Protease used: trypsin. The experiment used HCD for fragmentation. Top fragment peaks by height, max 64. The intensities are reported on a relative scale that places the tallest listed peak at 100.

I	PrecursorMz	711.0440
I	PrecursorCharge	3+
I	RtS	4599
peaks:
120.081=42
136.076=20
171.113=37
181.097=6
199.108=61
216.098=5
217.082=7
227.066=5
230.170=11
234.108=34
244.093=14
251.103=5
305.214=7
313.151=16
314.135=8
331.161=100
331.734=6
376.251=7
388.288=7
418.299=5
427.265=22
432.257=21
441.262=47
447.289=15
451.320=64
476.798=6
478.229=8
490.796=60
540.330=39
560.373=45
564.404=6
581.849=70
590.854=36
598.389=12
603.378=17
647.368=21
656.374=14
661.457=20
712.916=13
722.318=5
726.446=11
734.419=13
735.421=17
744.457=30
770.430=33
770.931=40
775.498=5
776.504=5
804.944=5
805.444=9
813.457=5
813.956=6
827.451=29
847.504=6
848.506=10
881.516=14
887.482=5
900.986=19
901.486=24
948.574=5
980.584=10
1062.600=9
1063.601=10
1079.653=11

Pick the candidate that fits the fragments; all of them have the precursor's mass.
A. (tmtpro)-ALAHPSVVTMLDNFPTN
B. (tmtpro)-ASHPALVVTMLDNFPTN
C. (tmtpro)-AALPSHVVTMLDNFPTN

(C)
Matched b and y ions per candidate: 17 for A, 16 for B and 19 for C.

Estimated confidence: confident, 99%
Ion assignments: 331.161 y3, 581.849 b9-H2O^2, 199.108 int PT, 490.796 b7^2, 441.262 b6^2, 560.373 b3, 120.081 F immonium, 770.931 b12^2 M+1, 540.330 b8^2, 171.113 int PT-CO, 590.854 b9^2, 234.108 y2, 770.430 b12^2, 744.457 b5, 827.451 b13^2, 901.486 b14^2 M+1, 432.257 b6-H2O^2, 647.368 b10-H2O^2, 900.986 b14^2, 313.151 y3-H2O, 447.289 b2, 881.516 b6, 656.374 b10^2, 712.916 b11^2, 1079.653 b8, 726.446 b5-H2O, 980.584 b7, 314.135 y3-NH3, 478.229 y4, 305.214 whole tag, 376.251 b1, 217.082 y2-NH3, 181.097 int PT-H2O, 216.098 y2-H2O